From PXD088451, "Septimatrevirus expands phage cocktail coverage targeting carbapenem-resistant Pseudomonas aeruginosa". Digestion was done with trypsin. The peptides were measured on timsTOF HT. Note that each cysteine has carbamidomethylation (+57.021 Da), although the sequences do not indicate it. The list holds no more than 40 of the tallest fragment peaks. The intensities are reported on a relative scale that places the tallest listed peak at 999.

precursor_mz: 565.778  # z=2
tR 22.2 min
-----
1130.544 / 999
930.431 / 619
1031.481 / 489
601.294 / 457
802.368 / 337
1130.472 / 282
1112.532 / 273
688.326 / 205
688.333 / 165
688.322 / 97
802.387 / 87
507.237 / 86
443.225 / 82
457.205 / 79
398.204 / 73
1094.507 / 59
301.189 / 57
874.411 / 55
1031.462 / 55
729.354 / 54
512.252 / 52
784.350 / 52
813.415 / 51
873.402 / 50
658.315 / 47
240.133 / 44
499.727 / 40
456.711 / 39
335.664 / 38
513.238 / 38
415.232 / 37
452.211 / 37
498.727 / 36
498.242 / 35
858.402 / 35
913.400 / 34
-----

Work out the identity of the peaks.
1130.544  precursor
930.431  y9
1031.481  y10
601.294  y5
802.368  y7
688.326  y6
507.237  y10-H2O++
443.225  b5
457.205  y9-NH3++
874.411  y8 isotope
873.402  y8
240.133  b3-H2O
456.711  y9-H2O++
335.664  y6-H2O++
415.232  a5
913.400  y9-NH3

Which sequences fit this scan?
VTGANSPEEAR [0.99]